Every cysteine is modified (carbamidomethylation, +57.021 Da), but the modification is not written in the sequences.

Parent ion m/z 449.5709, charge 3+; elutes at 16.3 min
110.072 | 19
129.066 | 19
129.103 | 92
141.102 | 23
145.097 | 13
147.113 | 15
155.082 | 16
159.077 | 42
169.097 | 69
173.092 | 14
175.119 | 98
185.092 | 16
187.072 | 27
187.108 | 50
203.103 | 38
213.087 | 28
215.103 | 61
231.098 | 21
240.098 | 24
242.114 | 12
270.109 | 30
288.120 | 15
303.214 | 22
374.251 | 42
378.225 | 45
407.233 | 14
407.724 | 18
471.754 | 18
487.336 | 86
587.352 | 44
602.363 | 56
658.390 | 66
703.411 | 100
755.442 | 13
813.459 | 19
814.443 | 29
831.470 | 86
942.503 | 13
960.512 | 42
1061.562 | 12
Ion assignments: y1 (175.119) | y2 (303.214) | y3 (374.251) | y4 (487.336) | y5 (602.363) | y6 (703.411) | y7 (831.470) | y8 (960.512) | y9 (1061.562) | b2 (215.103) | y7-H2O (813.459) | y7-NH3 (814.443) | y7-H2O²⁺ (407.233) | y7-NH3²⁺ (407.724) | y8-H2O (942.503) | y8-H2O²⁺ (471.754) | a2 (187.108) | internal-AT-CO (145.097) | internal-AT-H2O (155.082) | internal-DA-CO (159.077) | internal-AT (173.092) | internal-DA (187.072) | internal-TE-CO (203.103) | internal-TE-H2O (213.087) | internal-TE (231.098) | internal-DAT-H2O (270.109) | internal-DAT (288.120)
Interpretation: VDATEQTDLAKR, 99%
Molecular formula: C55H95N17O22
Intensity explained: 69%
Cleavages seen: 10 of 11
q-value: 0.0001
Protein: Protein disulfide-isomerase A4 (Pdia4, P08003)
Taxon: Mus musculus
Precursor neutral mass: 1345.691 Da
Probable second peptide in the scan: GSPAANVGVK/2 at m/z 450.25, with y1 (147.113) | b3 (242.114) | y6 (587.352) | y7 (658.390) | y8 (755.442)

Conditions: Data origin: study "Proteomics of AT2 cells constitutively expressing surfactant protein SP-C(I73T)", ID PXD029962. Species: Mus musculus. The sample: strain: C57BL/6J; material: isolated lung alveolar type 2 cells; genotype: wild type (WT/CreERT). Peptides were generated by digestion with trypsin. These are HCD spectra acquired on Q Exactive HF.